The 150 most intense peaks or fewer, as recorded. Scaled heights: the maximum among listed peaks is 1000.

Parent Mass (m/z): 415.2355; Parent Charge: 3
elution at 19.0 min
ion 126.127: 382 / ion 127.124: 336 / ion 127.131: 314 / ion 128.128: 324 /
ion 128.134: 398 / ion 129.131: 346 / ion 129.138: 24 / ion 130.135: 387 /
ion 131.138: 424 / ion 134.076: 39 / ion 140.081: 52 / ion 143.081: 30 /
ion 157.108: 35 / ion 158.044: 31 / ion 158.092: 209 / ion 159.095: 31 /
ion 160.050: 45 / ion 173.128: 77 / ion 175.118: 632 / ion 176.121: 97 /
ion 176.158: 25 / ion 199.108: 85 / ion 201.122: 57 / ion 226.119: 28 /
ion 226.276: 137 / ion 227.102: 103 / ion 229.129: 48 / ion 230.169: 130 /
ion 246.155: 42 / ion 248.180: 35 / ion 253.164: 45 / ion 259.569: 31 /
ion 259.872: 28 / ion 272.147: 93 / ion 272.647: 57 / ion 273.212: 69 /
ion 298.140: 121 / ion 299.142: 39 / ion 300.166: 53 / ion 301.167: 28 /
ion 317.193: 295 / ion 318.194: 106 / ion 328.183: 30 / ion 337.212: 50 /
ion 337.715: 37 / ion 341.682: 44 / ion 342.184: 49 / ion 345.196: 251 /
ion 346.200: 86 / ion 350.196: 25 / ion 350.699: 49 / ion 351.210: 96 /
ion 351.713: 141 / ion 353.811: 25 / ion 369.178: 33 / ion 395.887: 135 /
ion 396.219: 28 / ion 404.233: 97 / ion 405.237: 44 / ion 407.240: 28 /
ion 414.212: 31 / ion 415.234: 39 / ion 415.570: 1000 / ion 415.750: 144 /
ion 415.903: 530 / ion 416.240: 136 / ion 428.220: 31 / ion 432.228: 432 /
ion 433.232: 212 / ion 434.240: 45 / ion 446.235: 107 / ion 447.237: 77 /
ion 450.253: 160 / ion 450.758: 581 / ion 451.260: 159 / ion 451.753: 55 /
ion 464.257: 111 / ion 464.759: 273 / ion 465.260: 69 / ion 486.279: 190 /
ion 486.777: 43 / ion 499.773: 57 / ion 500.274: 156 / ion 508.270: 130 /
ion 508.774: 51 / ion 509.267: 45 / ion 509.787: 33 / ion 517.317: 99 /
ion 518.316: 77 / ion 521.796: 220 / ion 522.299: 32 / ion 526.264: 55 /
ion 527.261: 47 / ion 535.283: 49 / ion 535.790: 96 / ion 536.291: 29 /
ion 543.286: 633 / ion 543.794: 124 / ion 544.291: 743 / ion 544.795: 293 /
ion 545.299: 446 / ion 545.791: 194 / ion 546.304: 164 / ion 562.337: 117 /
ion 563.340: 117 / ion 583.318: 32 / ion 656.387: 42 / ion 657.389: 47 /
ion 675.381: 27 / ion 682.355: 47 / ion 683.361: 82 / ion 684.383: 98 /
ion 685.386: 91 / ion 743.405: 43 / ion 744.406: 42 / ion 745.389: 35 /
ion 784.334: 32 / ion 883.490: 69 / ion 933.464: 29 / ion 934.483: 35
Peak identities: reporter ion 126.127 | reporter ion 127.124 | reporter ion 127.131 | reporter ion 128.128 | reporter ion 128.134 | reporter ion 129.131 | reporter ion 129.138 | reporter ion 130.135 | reporter ion 131.138 | int(AA) 143.081 | y1-H2O 157.108 | y1-NH3 158.092 | y1-NH3 iso1 159.095 | int(SL-CO) 173.128 | y1 175.118 | y1 iso1 176.121 | int(PE-CO) 199.108 | int(SL) 201.122 | int(PE) 227.102 | y2-NH3 229.129 | tag ion 230.169 | y2 246.155 | y5++ 272.147 | y5++ iso1 272.647 | int(PEA) 298.140 | int(PEA) iso1 299.142 | y3-NH3 300.166 | y3 317.193 | y3 iso1 318.194 | y6-NH3++ 341.682 | b1 345.196 | b1 iso1 346.200 | y6++ 350.196 | b4++ 351.210 | int(PEAA) 369.178 | a2 404.233 | a2 iso1 405.237 | precursor+++ 415.234 | y4-H2O 428.220 | b2 432.228 | b2 iso1 433.232 | y4 446.235 | y8++ 450.253 | b6++ 464.257 | b7++ 499.773 | a3 517.317 | y5-NH3 526.264 | y5 543.286 | y6-NH3 682.355 | b4-NH3 684.383
Match: (+229.16)-DSLRPEAAR
P(correct): 99%
Chemical formula: C49[13C]4H91N16[15N]O17
Matched intensity: 49%
Protein: Thimet oligopeptidase (THOP1, P52888)
Location: 132-140
Organism: Homo sapiens
Observed mass: 1242.685 Da

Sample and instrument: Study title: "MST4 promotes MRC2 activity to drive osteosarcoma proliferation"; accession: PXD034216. The biological source of the sample is Homo sapiens. Sample details: strain: SaOS-2; material: osteosarcoma cells; tmt mix: MST4 overexpression and empty vector control, three replicates each. Digested with trypsin. Note that the data were acquired on Orbitrap Fusion with HCD fragmentation.